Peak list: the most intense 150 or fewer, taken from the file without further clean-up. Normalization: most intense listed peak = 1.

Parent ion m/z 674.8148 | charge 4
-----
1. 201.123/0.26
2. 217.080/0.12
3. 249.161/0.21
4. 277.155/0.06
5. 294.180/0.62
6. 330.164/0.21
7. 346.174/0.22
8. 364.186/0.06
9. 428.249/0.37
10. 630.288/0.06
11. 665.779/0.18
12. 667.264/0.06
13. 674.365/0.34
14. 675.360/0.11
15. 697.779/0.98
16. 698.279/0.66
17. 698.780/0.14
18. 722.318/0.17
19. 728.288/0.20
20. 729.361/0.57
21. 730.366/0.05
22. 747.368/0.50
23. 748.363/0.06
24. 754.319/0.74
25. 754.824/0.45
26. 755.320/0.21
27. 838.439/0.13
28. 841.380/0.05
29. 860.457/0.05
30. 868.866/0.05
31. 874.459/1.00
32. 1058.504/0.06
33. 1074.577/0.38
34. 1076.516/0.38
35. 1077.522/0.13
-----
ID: EGDKFAVLTDILGDEDHLGDM[Oxidation]DFK
Estimated probability: 90%
Elemental formula: C117H178N28O43S
Monoisotopic mass: 2695.2323 Da
Share of listed intensity explained: 67%
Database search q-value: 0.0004
From protein: Polyribonucleotide nucleotidyltransferase (pnp, Q88DW0)
Residues whose order the peaks leave open: E1-V7, T9-D10, G13-H17, G19-D22, F23-K24
Assigned peaks: 217.080 [internal-TD]; 277.155 [y2-17]; 294.180 [y2]; 330.164 [internal-LTD]; 630.288 [b6-18]; 665.779 [y12-64^2]; 697.779 [y12^2]; 698.279 [y12^2 13C]; 698.780 [y12^2 13C2]; 722.318 [y13-64^2]; 728.288 [y6]; 729.361 [b7-18]; 730.366 [b7-18 13C]; 747.368 [b7]; 754.319 [y13^2]; 754.824 [y13^2 13C]; 755.320 [y13^2 13C2]; 841.380 [y7]; 860.457 [b8]; 1058.504 [b10-18]; 1076.516 [b10]; 1077.522 [b10 13C]

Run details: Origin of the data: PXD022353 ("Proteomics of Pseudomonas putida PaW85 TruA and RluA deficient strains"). This one is from Pseudomonas putida KT2440. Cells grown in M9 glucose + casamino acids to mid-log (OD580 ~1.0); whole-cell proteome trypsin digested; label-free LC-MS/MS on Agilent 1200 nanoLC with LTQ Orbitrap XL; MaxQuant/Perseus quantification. Sample conditions: strain: PaW85 (KT2440 isogenic); material: whole cells; genotype: wild type; medium: M9 glucose + casamino acids; time: mid-log phase. The protease used was trypsin. The instrument was LTQ Orbitrap XL.